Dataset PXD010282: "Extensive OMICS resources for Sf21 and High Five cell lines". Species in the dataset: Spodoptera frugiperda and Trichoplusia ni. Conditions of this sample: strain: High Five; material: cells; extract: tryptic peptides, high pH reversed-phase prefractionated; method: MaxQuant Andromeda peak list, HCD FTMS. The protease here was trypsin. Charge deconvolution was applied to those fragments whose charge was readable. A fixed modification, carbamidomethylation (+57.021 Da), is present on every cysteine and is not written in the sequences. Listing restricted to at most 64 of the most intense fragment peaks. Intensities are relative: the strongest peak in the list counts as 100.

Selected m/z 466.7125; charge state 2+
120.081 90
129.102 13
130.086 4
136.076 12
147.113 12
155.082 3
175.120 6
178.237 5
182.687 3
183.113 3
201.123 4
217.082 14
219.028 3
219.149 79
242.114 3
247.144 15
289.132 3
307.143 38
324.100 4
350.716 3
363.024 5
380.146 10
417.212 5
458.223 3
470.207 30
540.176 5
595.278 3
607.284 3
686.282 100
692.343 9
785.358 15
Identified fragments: immonium F = 120.081, y1-H2O = 129.102, y1-NH3 = 130.086, immonium Y = 136.076, y1 = 147.113, internal SE = 217.082, a2 = 219.149, b2 = 247.144, y2-H2O = 289.132, y2 = 307.143, internal YC = 324.100, internal SEY = 380.146, y3 = 470.207, internal SEYC = 540.176, y5 = 686.282, y6 = 785.358
Candidate peptides:
#1 FVSEYCK 0.95
Precursor error: -0.5 ppm; Bonds covered: 5 of 6; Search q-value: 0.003; Protein match: THO complex subunit 2 (LOC113508377, A0A7E5X1X0); Residues: 7-13; Protein's organism: Trichoplusia ni